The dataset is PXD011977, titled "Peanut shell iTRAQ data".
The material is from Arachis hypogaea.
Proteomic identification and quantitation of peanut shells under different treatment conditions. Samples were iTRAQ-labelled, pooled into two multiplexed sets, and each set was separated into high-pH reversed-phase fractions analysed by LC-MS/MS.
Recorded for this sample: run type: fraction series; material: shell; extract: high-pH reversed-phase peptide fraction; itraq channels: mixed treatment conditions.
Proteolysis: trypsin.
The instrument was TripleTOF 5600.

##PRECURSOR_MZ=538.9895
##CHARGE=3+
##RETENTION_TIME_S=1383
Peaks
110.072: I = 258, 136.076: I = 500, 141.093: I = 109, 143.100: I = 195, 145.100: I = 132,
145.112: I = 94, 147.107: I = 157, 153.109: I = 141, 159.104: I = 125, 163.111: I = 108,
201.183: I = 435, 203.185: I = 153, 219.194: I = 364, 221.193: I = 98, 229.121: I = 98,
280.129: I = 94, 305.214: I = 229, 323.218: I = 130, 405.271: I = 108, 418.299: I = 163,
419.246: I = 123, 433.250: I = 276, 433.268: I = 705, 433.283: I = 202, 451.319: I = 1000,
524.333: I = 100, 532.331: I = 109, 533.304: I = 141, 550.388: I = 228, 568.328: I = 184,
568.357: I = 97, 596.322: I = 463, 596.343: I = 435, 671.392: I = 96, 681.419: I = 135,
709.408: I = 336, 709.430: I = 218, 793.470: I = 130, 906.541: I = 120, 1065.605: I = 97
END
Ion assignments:
  451.319 y1 +K[+304.2054]
  550.388 y2 +V
  793.470 y4 +NE
  906.541 y5 +I
  433.268 b1 +[+304.2054]-Q
  596.343 b2 +Y
  709.408 b3 +L
  1065.605 b6 +INE
  405.271 a1
  681.419 a3
  136.076 imm. Y
  305.214 intact tag
What it could be:
  [+304.2054]-QYLINEVK[+304.2054] (secure)
Calculated monoisotopic mass: 1613.9602 Da
Mass error: -8.4 ppm
Backbone bonds with an ion: 6 of 7
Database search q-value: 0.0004
From protein: T-complex protein 1 subunit zeta (Ahy_A04g017088, A0A445D9Y2)
Protein positions: 423-430
Species: Arachis hypogaea
Measured neutral mass: 1613.947 Da
Residues the ladder does not order: N5-E6